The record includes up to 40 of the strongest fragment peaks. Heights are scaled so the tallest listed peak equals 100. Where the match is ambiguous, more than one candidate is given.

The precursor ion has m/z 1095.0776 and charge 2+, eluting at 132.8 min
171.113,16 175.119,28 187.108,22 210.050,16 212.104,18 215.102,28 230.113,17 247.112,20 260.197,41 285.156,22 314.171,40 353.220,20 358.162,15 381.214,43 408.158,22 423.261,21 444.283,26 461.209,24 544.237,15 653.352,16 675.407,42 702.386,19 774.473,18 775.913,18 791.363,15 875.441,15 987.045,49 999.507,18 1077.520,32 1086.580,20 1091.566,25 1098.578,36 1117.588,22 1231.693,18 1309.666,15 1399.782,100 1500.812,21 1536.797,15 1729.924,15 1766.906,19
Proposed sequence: SEPTSLIDRVPNGGITEYIK [0.90]
Mods: none
Elemental formula: C96H157N25O33
Monoisotopic mass: 2188.1376 Da
Precursor error: +1.4 ppm
Protein: Acyl-coenzyme A oxidase acox-1.1 (acox-1.1, O62140)
Taxon: Caenorhabditis elegans
Precursor neutral mass: 2188.141 Da
Peak assignments:
987.045  y18^2
260.197  y2
1098.578  b10
1091.566  y10
423.261  y3
1086.580  prec-17^2
1766.906  b17
999.507  b9
653.352  y5
1536.797  b15
875.441  b17-17^2
1309.666  b12

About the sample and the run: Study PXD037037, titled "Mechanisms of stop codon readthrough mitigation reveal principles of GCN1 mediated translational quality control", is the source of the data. Species in the dataset: Caenorhabditis elegans and Homo sapiens. Digestion was done with trypsin. Fragmentation: HCD; instrument: Q Exactive HF.